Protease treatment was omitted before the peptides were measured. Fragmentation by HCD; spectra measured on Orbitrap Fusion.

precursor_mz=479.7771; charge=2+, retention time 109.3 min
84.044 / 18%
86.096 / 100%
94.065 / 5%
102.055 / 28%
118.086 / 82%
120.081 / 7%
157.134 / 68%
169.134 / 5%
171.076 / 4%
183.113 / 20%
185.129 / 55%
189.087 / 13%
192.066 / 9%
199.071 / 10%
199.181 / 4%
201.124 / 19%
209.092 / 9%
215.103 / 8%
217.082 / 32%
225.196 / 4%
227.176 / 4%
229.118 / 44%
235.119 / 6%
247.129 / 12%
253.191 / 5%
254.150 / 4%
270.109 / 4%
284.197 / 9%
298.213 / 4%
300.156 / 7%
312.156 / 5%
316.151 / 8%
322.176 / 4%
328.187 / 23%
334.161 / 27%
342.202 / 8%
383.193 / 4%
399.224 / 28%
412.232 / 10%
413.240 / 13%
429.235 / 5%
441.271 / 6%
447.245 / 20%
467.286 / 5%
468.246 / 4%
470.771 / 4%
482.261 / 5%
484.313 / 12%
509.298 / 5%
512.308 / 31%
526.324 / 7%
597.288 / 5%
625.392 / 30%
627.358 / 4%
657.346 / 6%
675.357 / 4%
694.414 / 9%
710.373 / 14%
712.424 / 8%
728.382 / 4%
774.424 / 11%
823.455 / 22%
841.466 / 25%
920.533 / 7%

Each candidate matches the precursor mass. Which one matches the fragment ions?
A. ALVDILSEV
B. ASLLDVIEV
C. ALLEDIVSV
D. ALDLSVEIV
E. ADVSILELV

The answer is ALVDILSEV, option A. Matched b and y ions by option: 13 for A, 4 for B, 5 for C, 7 for D and 3 for E.

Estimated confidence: confident, 99%
Labelled peaks: {"y1": 118.086, "y2": 247.129, "y3": 334.161, "y4": 447.245, "y6": 675.357, "y7": 774.424, "b2": 185.129, "b3": 284.197, "b4": 399.224, "b5": 512.308, "b6": 625.392, "b7": 712.424, "b8": 841.466, "y2-H2O": 229.118, "y3-H2O": 316.151, "y4-H2O": 429.235, "y6-H2O": 657.346, "b7-H2O": 694.414, "b8-H2O": 823.455, "a2": 157.134, "a5": 484.313, "prec-H2O++": 470.771, "int(LS-H2O)": 183.113, "int(SE-CO)": 189.087, "int(SE-H2O)": 199.071, "int(IL-CO)": 199.181, "int(LS)": 201.124, "int(VD)": 215.103, "int(SE)": 217.082, "int(IL)": 227.176, "int(LVD)": 328.187, "int(DIL)": 342.202, "int(LVDI)": 441.271, "imm E-H2O": 84.044, "imm L/I": 86.096, "imm E": 102.055}